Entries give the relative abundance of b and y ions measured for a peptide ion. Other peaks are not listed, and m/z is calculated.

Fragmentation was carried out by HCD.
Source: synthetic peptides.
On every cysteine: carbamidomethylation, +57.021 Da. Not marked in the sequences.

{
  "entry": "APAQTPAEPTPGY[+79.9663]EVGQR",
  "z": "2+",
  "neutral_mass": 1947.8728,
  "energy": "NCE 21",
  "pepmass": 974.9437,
  "data": [[175.119, 5, "y1"], [360.199, 6, "y3"], [368.193, 12, "b4"], [459.267, 5, "y4"], [469.241, 78, "b5"], [637.330, 17, "b7"], [740.827, 18, "y13 2+"], [766.373, 73, "b8"], [791.351, 18, "y14 2+"], [855.380, 18, "y15 2+"], [890.899, 24, "y16 2+"], [939.425, 11, "y17 2+"], [964.473, 32, "b10"], [985.414, 39, "y8"], [1183.514, 93, "y10"], [1312.557, 14, "y11"], [1480.647, 100, "y13"], [1581.694, 11, "y14"]]
}

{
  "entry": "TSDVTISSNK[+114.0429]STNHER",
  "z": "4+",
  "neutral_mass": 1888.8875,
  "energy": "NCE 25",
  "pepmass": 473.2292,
  "data": [[175.119, 3, "y1"], [189.087, 13, "b2"], [304.114, 7, "b3"], [304.162, 3, "y2"], [372.175, 4, "y6 2+"], [403.182, 8, "b4"], [425.201, 13, "y10 3+"], [441.220, 2, "y3"], [462.896, 4, "y11 3+"], [493.244, 6, "y7 2+"], [496.578, 9, "y12 3+"], [504.230, 9, "b5"], [529.601, 5, "y13 3+"], [550.266, 12, "y8 2+"], [555.263, 8, "y4"], [567.943, 6, "y14 3+"], [593.782, 28, "y9 2+"], [596.954, 4, "y15 3+"], [637.298, 100, "y10 2+"], [656.311, 3, "y5"], [693.840, 29, "y11 2+"], [743.343, 5, "y6"], [744.363, 53, "y12 2+"], [793.898, 5, "y13 2+"]]
}

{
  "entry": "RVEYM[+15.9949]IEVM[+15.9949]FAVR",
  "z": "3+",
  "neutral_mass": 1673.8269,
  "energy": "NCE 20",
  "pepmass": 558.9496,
  "data": [[175.119, 18, "y1"], [274.187, 17, "y2"], [320.168, 15, "y5 2+"], [345.224, 18, "y3"], [348.163, 85, "b5 2+"], [369.702, 31, "y6 2+"], [385.219, 10, "b3"], [404.705, 28, "b6 2+"], [434.223, 12, "y7 2+"], [469.226, 76, "b7 2+"], [490.765, 17, "y8 2+"], [492.293, 50, "y4"], [518.760, 29, "b8 2+"], [548.283, 32, "b4"], [564.283, 8, "y9 2+"], [592.278, 25, "b9 2+"], [639.328, 91, "y5"], [665.812, 7, "b10 2+"], [695.318, 93, "b5"], [701.331, 11, "b11 2+"], [738.397, 100, "y6"], [750.865, 3, "b12 2+"], [808.402, 53, "b6"], [867.439, 47, "y7"], [937.445, 45, "b7"], [980.523, 16, "y8"], [1036.513, 12, "b8"]]
}